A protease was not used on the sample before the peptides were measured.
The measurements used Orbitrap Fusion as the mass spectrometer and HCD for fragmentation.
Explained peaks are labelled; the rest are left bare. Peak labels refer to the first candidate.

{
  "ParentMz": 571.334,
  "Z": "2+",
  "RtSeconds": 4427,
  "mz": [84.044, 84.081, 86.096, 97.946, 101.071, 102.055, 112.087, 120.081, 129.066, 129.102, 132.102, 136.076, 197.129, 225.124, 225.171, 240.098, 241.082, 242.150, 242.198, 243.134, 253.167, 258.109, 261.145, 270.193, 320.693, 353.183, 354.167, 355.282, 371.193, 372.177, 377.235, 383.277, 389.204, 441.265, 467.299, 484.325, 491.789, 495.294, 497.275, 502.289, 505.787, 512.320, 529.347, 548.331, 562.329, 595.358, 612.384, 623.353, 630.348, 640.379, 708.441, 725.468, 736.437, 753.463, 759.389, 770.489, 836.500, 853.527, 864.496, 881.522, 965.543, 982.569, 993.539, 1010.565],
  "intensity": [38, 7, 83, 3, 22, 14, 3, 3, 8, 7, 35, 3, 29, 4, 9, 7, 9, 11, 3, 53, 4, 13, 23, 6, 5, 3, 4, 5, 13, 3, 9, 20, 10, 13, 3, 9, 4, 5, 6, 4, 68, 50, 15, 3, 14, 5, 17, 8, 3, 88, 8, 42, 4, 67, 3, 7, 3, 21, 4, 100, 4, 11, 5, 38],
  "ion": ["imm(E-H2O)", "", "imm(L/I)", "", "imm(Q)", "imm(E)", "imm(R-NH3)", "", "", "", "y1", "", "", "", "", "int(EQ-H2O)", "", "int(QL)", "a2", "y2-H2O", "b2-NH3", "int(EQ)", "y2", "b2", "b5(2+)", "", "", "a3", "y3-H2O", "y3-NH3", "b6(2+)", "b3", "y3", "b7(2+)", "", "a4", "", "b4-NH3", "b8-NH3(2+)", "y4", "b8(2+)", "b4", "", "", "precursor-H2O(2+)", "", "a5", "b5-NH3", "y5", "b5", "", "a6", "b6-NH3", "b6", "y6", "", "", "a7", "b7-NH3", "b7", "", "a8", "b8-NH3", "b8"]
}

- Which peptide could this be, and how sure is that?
  RLLEQLQEI
P(correct): 0.99

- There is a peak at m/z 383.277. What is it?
  The signal at m/z 383.277 corresponds to b3, namely the first 3 residues (RLL), charge 1+.